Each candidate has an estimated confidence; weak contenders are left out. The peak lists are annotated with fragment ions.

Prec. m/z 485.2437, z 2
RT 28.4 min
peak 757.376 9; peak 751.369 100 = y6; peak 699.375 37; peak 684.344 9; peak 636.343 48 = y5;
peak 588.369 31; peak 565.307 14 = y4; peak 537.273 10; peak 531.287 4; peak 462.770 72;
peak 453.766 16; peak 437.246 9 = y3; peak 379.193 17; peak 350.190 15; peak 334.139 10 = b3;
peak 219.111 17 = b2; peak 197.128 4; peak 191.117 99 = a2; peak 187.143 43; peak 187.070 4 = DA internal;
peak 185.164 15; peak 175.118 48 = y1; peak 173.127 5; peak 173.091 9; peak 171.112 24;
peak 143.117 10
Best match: AFDAQYVR
P(correct): 0.98
Modified residues: none; Calculated mass: 968.4716 Da; Matched intensity: 51%; Cleavages seen: 5 of 7; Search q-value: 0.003; Residues whose order the peaks leave open: A1-F2, Y6-V7

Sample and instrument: Proteins were proteolysed with trypsin. MS/MS acquired on Q Exactive HF.